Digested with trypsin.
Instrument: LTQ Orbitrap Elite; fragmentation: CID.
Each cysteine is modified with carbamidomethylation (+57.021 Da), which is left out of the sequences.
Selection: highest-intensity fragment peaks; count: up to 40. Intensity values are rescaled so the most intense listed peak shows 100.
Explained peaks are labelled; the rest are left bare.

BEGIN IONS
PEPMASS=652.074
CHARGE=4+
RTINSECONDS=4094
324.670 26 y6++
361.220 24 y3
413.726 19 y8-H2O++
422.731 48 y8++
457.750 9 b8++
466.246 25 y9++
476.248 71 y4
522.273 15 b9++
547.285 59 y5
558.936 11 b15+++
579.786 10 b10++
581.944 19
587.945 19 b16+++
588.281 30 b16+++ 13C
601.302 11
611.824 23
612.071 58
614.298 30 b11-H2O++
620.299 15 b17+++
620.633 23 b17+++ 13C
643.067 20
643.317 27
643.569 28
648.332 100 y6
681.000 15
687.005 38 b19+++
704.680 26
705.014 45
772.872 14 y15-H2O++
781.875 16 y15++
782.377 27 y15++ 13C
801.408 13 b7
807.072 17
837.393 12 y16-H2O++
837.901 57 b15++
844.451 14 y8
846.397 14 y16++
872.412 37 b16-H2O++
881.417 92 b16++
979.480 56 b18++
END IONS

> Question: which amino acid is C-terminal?
R, that is, arginine.

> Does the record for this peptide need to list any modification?
None to report.

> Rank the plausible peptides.
1) ISRDELSLEDSSRGESPVTADVSR (99%)

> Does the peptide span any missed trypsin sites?
Missed after R3 and R13; count 2.

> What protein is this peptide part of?
Stromal interaction molecule 2 (Stim2, P83093), residues 625 to 648.

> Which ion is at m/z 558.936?
You are looking at b15+++ at m/z 558.936, which corresponds to the first 15 residues (ISRDELSLEDSSRGE), charge 3+.